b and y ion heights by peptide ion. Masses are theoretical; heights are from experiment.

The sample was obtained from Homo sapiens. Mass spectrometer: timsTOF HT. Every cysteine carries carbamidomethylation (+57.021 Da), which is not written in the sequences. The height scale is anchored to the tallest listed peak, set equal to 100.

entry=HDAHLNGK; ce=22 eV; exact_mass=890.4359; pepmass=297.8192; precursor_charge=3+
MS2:
253.093, 32 = b2+
287.640, 83 = b5++
318.177, 57 = y3+
320.182, 30 = y6++
324.130, 66 = b3+
344.662, 73 = b6++
373.172, 32 = b7++
431.261, 66 = y4+
461.189, 100 = b4+
574.273, 41 = b5+

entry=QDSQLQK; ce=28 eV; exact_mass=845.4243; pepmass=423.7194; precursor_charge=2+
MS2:
275.171, 39 = y2+
331.125, 66 = b3+
388.255, 67 = y3+
516.314, 34 = y4+
603.346, 31 = y5+
718.373, 100 = y6+

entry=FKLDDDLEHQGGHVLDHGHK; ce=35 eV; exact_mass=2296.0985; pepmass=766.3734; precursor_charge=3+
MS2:
276.171, 61 = b2+
341.193, 62 = y3+
389.255, 29 = b3+
478.252, 42 = y4+
592.800, 81 = y11++
593.279, 61 = y5+
661.329, 67 = y12++
706.363, 28 = y6+
725.850, 63 = y13++
746.844, 46 = b13++
782.392, 73 = y14++
805.432, 67 = y7+
897.419, 42 = y16++
910.434, 42 = b16++
954.933, 47 = y17++
999.512, 60 = y9+
1011.475, 100 = y18++
1056.533, 42 = y10+
1113.521, 44 = b9+
1241.580, 33 = b10+
1321.651, 35 = y12+